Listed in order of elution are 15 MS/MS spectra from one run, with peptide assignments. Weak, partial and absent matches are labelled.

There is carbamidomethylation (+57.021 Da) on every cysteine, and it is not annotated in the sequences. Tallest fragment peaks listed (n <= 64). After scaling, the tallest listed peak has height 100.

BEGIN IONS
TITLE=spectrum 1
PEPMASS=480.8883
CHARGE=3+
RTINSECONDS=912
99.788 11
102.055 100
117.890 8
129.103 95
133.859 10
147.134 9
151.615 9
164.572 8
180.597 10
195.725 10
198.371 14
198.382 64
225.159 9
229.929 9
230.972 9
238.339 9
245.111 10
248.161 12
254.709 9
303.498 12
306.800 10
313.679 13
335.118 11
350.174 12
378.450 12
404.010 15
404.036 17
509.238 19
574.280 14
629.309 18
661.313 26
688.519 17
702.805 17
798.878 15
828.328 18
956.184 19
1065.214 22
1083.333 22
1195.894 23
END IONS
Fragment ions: 248.161 y2, 509.238 y4, 629.309 b5, 129.103 y1-H2O, 574.280 y5-CH4SO, 661.313 y6-CH4SO, 225.159 b2-NH3, 102.055 immonium E
ID: KLEEESSENM(+15.99)TK (prob. 90%)
Mass error: -1.3 ppm | Backbone bonds with an ion: 3 of 11

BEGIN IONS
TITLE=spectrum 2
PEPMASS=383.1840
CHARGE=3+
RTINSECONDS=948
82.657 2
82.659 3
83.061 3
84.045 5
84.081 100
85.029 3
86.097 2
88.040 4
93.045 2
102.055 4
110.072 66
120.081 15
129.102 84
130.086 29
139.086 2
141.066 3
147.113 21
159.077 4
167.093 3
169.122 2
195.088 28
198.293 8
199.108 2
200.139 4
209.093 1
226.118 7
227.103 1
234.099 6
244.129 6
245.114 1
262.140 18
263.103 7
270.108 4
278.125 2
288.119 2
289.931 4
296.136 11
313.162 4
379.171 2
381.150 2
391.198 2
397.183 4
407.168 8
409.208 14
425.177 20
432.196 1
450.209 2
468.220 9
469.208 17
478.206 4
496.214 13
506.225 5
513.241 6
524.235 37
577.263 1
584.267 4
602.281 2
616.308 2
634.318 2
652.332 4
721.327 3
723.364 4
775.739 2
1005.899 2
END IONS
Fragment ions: 147.113 y1, 262.140 y2, 409.208 y3, 524.235 y4, 652.332 y5, 723.364 y6, 195.088 b2, 296.136 b3, 425.177 b4, 496.214 b5, 129.102 y1-H2O, 130.086 y1-NH3, 244.129 y2-H2O, 245.114 y2-NH3, 391.198 y3-H2O, 506.225 y4-H2O, 634.318 y5-H2O, 278.125 b3-H2O, 407.168 b4-H2O, 478.206 b5-H2O, 721.327 b7-H2O, 167.093 a2, 397.183 a4, 468.220 a5, 141.066 internal GT-H2O, 159.077 internal GT, 200.139 internal AK, 263.103 internal DF, 270.108 internal GTE-H2O, 288.119 internal GTE, 84.045 immonium E-H2O, 84.081 immonium K-NH3, 88.040 immonium D, 102.055 immonium E, 110.072 immonium H, 120.081 immonium F
ID: HGTEAKDFDK (prob. 99%)
Mass error: -0.3 ppm | Backbone bonds with an ion: 8 of 9

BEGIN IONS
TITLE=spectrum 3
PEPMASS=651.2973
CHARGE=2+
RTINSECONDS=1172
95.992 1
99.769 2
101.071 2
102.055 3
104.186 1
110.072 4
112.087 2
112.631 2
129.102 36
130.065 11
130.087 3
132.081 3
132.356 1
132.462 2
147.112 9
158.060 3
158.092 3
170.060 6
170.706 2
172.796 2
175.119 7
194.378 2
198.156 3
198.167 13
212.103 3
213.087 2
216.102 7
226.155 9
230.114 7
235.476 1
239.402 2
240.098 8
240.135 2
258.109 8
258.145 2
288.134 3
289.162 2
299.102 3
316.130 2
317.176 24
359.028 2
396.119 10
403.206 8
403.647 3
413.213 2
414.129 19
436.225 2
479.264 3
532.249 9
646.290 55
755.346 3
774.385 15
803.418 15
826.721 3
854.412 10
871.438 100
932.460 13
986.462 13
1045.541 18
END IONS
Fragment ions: 175.119 y1, 289.162 y3, 403.206 y4, 532.249 y5, 646.290 y6, 774.385 y7, 871.438 y8, 436.225 y8++, 986.462 y9, 316.130 b2, 158.092 y1-NH3, 854.412 y8-NH3, 288.134 a2, 213.087 internal DP, 226.155 internal PK, 102.055 immonium E, 112.087 immonium R-NH3
ID: WEDPKNENGGR (prob. 99%)
Mass error: +0.3 ppm | Backbone bonds with an ion: 8 of 10
Probably co-isolated: QELEAYRHEK, charge 2, m/z 651.83; its peaks: 147.112 y1, 258.109 b2, 413.213 y3, 803.418 y6, 932.460 y7, 1045.541 y8

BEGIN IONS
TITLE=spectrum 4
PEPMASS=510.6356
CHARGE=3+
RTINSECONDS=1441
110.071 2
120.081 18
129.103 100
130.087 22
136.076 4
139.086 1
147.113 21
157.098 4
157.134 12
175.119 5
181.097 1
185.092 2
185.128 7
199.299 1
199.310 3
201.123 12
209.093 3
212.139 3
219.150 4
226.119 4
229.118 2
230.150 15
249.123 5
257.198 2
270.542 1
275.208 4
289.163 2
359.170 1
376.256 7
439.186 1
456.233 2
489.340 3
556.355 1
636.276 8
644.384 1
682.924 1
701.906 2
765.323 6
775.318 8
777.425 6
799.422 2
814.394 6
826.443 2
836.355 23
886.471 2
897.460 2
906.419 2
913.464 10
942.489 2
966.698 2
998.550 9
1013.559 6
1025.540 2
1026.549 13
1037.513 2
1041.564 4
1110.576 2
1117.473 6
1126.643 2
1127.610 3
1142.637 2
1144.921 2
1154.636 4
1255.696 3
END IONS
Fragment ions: 147.113 y1, 275.208 y2, 376.256 y3, 489.340 y4, 644.384 y11++, 942.489 b8, 1041.564 b9, 1154.636 b10, 1255.696 b11, 129.103 y1-H2O, 130.087 y1-NH3, 257.198 y2-H2O, 226.119 b2-NH3, 1013.559 a9, 1126.643 a10, 359.170 internal PNF, 456.233 internal NANR, 120.081 immonium F
ID: KNANRPNFVITKK (prob. 99%)
Mass error: +0.8 ppm | Backbone bonds with an ion: 6 of 12

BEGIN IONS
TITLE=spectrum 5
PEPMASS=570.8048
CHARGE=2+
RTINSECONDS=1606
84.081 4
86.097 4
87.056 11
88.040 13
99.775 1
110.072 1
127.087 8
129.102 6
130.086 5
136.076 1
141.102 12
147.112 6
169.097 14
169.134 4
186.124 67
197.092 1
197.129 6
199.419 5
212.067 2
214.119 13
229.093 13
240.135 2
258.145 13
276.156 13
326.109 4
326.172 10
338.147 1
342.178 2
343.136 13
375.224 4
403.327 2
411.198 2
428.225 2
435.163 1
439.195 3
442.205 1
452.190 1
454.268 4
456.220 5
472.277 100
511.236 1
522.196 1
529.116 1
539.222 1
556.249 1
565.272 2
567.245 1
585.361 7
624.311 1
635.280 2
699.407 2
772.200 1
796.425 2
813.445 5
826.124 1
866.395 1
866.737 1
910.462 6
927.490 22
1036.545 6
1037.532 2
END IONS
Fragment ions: 147.112 y1, 276.156 y2, 375.224 y3, 472.277 y4, 585.361 y5, 699.407 y6, 813.445 y7, 927.490 y8, 214.119 b2, 442.205 b4, 556.249 b5, 129.102 y1-H2O, 130.086 y1-NH3, 258.145 y2-H2O, 454.268 y4-H2O, 796.425 y7-NH3, 910.462 y8-NH3, 197.092 b2-NH3, 539.222 b5-NH3, 87.056 a1, 186.124 a2, 169.134 internal PV-CO, 197.129 internal PV, 229.093 internal NN, 326.172 internal PVE, 342.178 internal NNI, 343.136 internal NNN, 456.220 internal NNNI, 84.081 immonium K-NH3, 86.097 immonium L/I
ID: NVNNNIPVEK (prob. 99%)
Mass error: +1.4 ppm | Backbone bonds with an ion: 8 of 9

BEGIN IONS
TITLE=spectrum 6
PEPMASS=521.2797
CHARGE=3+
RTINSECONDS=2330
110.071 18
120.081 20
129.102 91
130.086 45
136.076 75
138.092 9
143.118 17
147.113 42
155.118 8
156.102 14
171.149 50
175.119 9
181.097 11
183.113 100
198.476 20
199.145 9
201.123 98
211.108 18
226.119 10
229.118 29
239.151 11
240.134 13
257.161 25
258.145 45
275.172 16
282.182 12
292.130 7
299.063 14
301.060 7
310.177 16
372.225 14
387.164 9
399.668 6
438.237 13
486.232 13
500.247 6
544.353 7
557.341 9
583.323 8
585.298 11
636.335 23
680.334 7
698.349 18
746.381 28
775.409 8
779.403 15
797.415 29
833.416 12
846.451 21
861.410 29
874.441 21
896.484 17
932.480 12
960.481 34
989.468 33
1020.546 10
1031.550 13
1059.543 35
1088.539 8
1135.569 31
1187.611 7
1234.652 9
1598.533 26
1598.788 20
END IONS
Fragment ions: 147.113 y1, 275.172 y2, 138.092 y2++, 438.237 y3, 636.335 y5, 1020.546 y8, 1135.569 y9, 1234.652 y10, 229.118 b2, 129.102 y1-H2O, 130.086 y1-NH3, 257.161 y2-H2O, 258.145 y2-NH3, 211.108 b2-H2O, 310.177 b3-H2O, 201.123 a2, 387.164 internal DDR, 486.232 internal VDDR, 500.247 internal DDRL, 136.076 immonium Y
ID: EVVVDDRLPTYQK (prob. 99%)
Mass error: +1.6 ppm | Backbone bonds with an ion: 8 of 12

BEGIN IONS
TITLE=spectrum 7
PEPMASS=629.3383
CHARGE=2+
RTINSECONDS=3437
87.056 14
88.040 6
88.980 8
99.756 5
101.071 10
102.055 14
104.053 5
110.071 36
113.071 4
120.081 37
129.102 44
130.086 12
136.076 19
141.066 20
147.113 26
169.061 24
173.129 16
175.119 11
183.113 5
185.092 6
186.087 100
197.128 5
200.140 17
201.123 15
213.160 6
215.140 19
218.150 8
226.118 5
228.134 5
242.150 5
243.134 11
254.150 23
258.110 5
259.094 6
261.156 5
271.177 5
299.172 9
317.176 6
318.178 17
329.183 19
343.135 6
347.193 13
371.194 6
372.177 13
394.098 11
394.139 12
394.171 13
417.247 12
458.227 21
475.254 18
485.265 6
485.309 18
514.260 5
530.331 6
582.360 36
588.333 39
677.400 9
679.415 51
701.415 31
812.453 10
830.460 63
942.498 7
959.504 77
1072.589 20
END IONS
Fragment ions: 147.113 y1, 218.150 y2, 347.193 y3, 475.254 y4, 588.333 y5, 701.415 y6, 830.460 y7, 959.504 y8, 1072.589 y9, 186.087 b2, 299.172 b3, 129.102 y1-H2O, 130.086 y1-NH3, 200.140 y2-H2O, 201.123 y2-NH3, 329.183 y3-H2O, 458.227 y4-NH3, 812.453 y7-H2O, 169.061 b2-NH3, 271.177 a3, 215.140 internal IE-CO, 228.134 internal NI, 242.150 internal LQ, 243.134 internal IE, 258.110 internal QE, 259.094 internal EE, 371.194 internal LQE, 372.177 internal IEE, 87.056 immonium N, 101.071 immonium Q, 102.055 immonium E
ID: ANIEELLQEAK (prob. 99%)
Mass error: +0.6 ppm | Backbone bonds with an ion: 9 of 10

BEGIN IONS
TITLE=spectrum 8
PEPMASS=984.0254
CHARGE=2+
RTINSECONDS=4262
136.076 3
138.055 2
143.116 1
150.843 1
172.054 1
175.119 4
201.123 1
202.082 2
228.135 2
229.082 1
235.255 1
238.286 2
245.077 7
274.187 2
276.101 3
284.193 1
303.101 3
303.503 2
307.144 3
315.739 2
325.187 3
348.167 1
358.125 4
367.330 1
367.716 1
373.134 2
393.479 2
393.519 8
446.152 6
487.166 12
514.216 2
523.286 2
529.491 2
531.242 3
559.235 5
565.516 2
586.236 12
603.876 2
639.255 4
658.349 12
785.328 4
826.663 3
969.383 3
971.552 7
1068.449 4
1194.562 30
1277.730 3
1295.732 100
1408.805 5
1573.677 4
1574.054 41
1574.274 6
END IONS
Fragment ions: 175.119 y1, 274.187 y2, 658.349 y6, 971.552 y9, 1295.732 y12, 1408.805 y13, 202.082 b2, 446.152 b4, 559.235 b5, 1277.730 y12-H2O, 531.242 a5, 201.123 internal LS, 228.135 internal NL, 245.077 internal ED, 325.187 internal LPN
ID: NSEDLLPNLSIIPGTEVR (prob. 90%)
Mass error: -0.4 ppm | Backbone bonds with an ion: 8 of 17

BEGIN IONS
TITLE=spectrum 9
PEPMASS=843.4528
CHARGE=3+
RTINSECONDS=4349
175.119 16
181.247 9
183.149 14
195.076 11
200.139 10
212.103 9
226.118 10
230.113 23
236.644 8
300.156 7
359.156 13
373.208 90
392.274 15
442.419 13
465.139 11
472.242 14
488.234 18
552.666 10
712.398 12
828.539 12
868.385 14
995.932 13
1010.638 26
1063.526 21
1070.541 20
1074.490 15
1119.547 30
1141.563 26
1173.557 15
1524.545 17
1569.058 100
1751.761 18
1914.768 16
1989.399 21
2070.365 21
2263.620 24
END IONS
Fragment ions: 373.208 y3, 488.234 y4, 1119.547 y9, 230.113 b2, 359.156 b3, 472.242 b4, 1070.541 b9, 212.103 b2-H2O
ID: TQEILKDNQILIGWQFIDPEK (prob. 90%)
Mass error: +1.7 ppm | Backbone bonds with an ion: 7 of 20

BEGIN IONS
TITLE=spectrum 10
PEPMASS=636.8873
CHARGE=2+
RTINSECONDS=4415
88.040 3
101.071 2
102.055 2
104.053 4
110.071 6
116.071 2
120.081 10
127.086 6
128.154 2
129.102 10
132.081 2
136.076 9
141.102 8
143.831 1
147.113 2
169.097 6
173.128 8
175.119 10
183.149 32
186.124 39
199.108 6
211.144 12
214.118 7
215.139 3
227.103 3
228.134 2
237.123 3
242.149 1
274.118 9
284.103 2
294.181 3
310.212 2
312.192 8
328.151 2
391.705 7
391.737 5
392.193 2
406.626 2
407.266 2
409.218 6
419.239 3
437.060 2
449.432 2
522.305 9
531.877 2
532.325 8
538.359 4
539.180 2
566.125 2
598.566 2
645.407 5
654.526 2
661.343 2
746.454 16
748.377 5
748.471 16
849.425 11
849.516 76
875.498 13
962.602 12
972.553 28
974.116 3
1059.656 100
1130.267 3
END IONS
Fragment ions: 175.119 y1, 409.218 y3, 522.305 y4, 748.471 y6, 849.516 y7, 962.602 y8, 1059.656 y9, 214.118 b2, 392.193 y3-NH3, 186.124 a2, 183.149 internal PI-CO, 211.144 internal PI, 215.139 internal IT, 294.181 internal PIT-H2O, 310.212 internal VPI, 312.192 internal PIT, 538.359 internal PITLL, 120.081 immonium F
ID: NVPITLLLFSR (prob. 99%)
Mass error: -0.1 ppm | Backbone bonds with an ion: 7 of 10
Probably co-isolated: DWPETILFPR, charge 2, m/z 637.33; its peaks: 419.239 y3, 532.325 y4, 645.407 y5, 746.454 y6, 875.498 y7, 972.553 y8

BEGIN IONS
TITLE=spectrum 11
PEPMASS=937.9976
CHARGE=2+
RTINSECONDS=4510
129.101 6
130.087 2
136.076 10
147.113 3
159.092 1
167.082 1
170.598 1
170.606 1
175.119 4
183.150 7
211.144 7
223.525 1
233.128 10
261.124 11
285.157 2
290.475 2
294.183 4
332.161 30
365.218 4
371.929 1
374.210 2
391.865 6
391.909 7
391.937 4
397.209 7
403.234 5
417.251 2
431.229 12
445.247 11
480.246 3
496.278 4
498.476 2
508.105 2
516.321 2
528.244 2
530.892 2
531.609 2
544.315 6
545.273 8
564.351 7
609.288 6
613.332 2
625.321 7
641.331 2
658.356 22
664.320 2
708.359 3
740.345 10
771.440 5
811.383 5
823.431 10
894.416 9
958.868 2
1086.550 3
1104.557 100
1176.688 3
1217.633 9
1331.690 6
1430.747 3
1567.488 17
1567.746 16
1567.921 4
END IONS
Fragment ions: 147.113 y1, 294.183 y2, 365.218 y3, 480.246 y4, 609.288 y5, 708.359 y6, 894.416 y8, 1104.557 y10, 1217.633 y11, 1331.690 y12, 1430.747 y13, 211.144 b2, 374.210 b3, 445.247 b4, 544.315 b5, 658.356 b6, 771.440 b7, 129.101 y1-H2O, 130.087 y1-NH3, 1086.550 y10-H2O, 641.331 b6-NH3, 183.150 a2, 417.251 a4, 516.321 a5, 233.128 internal PY-CO, 261.124 internal PY, 285.157 internal AVN, 332.161 internal PYA, 397.209 internal PLGE, 431.229 internal PYAV, 496.278 internal PLGEV, 545.273 internal PYAVN, 625.321 internal PLGEVE, 136.076 immonium Y
ID: IPYAVNIPLGEVEDAFK (prob. 99%)
Mass error: -1.0 ppm | Backbone bonds with an ion: 13 of 16

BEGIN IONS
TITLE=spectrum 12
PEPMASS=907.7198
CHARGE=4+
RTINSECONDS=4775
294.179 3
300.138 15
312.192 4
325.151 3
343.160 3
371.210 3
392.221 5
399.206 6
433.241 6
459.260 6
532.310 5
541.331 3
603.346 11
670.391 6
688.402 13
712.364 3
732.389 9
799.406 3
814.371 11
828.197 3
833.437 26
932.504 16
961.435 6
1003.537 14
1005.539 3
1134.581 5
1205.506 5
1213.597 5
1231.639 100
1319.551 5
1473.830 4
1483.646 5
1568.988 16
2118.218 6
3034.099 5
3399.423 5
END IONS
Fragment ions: 433.241 y4, 532.310 y5, 603.346 y6, 732.389 y7, 833.437 y8, 932.504 y9, 1003.537 y10, 1134.581 y11, 1231.639 y12, 541.331 b5, 688.402 b6, 670.391 b6-H2O, 294.179 internal TPL-H2O, 300.138 internal PMA, 312.192 internal TPL, 399.206 internal PMAV, 459.260 internal PLTF
ID: KTPLTFPLSSSNTKDYFENLLPMAVTEAVNTAK (prob. 90%)
Mass error: -1.1 ppm | Backbone bonds with an ion: 11 of 32

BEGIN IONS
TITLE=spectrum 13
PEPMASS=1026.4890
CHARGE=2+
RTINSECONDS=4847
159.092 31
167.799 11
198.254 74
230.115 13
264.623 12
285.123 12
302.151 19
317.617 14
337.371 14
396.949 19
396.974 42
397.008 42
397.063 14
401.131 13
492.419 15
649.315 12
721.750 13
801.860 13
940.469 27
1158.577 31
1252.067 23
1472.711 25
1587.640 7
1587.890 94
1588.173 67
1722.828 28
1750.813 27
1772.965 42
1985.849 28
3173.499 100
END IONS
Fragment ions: 302.151 y2, 940.469 b8, 1158.577 b10, 1750.813 b15, 1722.828 a15, 159.092 immonium W
ID: RDELPDTLFASETFQWP (prob. 60%)

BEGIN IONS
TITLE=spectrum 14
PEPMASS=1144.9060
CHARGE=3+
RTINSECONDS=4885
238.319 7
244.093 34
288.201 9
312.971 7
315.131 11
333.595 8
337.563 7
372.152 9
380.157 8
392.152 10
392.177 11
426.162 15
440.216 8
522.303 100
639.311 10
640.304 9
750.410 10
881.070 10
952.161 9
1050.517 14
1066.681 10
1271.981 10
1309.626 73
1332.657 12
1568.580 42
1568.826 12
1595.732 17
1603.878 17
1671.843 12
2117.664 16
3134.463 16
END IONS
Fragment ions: 288.201 y2, 522.303 y4, 750.410 y6, 1050.517 y9, 1309.626 y12, 1595.732 y15, 440.216 b4-H2O, 639.311 b6-H2O, 244.093 internal QD, 315.131 internal DQA, 372.152 internal QDQ, 392.177 internal LDY
ID: TIQDQALAVLLAWREENGDSATGNELDYALR (prob. 60%)

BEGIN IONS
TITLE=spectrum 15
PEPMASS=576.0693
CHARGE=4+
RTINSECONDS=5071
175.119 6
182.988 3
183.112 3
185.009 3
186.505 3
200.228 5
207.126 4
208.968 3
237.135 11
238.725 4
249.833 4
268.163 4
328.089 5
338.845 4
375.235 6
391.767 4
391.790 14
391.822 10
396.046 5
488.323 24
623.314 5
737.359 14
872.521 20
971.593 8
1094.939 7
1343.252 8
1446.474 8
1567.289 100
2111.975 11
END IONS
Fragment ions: 175.119 y1, 375.235 y3, 488.323 y4, 872.521 y8, 971.593 y9, 237.135 b2, 623.314 b6, 737.359 b7
ID: VHSDLANLLTEHVVDAVLSIR (prob. 90%)
Mass error: -0.3 ppm | Backbone bonds with an ion: 8 of 20

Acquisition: Organism(s): Schistosoma mansoni. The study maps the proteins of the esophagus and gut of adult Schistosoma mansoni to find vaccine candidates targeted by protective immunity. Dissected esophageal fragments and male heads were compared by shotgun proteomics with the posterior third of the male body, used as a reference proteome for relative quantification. The sample: material: esophageal fragment; time: adult, 45 days after mouse infection. Proteolysis was carried out with trypsin.